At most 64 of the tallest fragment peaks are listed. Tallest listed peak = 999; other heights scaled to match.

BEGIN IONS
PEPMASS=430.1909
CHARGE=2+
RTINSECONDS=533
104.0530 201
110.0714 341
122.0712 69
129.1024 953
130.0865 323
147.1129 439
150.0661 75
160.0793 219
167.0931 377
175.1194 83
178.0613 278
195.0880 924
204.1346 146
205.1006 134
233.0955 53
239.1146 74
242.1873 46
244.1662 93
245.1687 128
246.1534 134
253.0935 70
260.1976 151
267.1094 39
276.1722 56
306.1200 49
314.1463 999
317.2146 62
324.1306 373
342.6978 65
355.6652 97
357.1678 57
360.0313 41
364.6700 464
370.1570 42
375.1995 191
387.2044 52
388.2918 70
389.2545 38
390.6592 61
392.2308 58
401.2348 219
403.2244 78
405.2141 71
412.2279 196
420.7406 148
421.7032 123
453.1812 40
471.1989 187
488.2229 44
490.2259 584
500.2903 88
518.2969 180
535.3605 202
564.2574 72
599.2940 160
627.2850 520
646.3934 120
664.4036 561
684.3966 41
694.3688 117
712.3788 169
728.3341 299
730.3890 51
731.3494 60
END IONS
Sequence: MTHDEAR
Chance of being right: 99%
Close rivals: none
PTMs: none | Monoisotopic mass: 858.3654 Da | Matched intensity: 33% | Backbone bonds with an ion: 6 of 6 | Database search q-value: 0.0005 | Organism: Methanococcus maripaludis | Residues whose order the peaks leave open: none
Fragment ions:
Imm-M: 104.05
Imm-H: 110.07
y1: 175.12
a2: 205.10
b2: 233.10
y2: 246.15
y5++: 314.15
y6-H2O++: 355.67
y6++: 364.67
b3: 370.16
y3: 375.20
y4: 490.23
y5: 627.29
y6: 728.33

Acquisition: Species listed for the study: Nitratidesulfovibrio vulgaris str. Hildenborough and Methanococcus maripaludis S2. Recorded for this sample: treatment: monoculture; material: whole cells; medium: CCMA medium, anaerobic, 37 °C; time: stationary phase. Digestion protease: trypsin. Precursors were fragmented using HCD; instrument: Orbitrap Exploris 480.